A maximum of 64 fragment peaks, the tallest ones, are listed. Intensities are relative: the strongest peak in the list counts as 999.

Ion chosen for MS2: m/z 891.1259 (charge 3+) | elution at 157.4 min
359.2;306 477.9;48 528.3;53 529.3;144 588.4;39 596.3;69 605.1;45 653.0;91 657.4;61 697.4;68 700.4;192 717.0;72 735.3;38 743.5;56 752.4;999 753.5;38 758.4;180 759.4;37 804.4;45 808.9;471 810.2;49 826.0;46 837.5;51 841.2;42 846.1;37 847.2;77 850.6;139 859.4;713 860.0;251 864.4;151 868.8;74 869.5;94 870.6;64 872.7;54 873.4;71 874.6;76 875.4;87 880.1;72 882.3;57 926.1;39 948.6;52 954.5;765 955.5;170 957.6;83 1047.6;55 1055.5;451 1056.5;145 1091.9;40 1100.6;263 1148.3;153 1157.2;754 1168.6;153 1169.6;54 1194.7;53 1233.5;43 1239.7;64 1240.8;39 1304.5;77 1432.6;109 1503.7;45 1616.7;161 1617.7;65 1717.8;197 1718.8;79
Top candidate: [TMT6plex]-EELVSSEDDAQALTPVTQGLPSR (near certain, 99%)
Formula: C110[13C]4H188N29[15N]O43
Calculated mass: 2670.3551 Da
Bond coverage: 11 of 22
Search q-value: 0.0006
Taxon: Mus musculus
Observed mass: 2670.356 Da
Fragment matches: 359.2 is y3 or b1, 477.9 is y9++, 528.3 is y10++, 529.3 is y5, 653.0 is b10++, 657.4 is y6, 700.4 is b4, 717.0 is b11++, 743.5 is b12-H2O++, 752.4 is b12++, 758.4 is y7, 808.9 is b13++, 826.0 is y16-H2O++, 850.6 is b14-H2O++, 859.4 is b14++, 948.6 is b16-H2O++, 954.5 is y9, 955.5 is y9 13C, 957.6 is b16++, 1055.5 is y10, 1056.5 is y10 13C, 1100.6 is b19++, 1148.3 is b20-H2O++ or y22-H2O++, 1157.2 is y22++ or b20++, 1168.6 is y11, 1169.6 is y11 13C, 1233.5 is b9, 1239.7 is y12, 1240.8 is y12 13C, 1304.5 is b10, 1432.6 is b11, 1503.7 is b12, 1616.7 is b13, 1617.7 is b13 13C, 1717.8 is b14, 1718.8 is b14 13C

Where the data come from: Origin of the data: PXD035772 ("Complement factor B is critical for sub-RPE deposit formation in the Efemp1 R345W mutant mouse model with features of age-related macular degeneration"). Taxon: Mus musculus. Peptides were produced with trypsin as the protease. Spectra were acquired by CID fragmentation; the instrument was Orbitrap Fusion Lumos. Fragment tolerance: 0.5 m/z.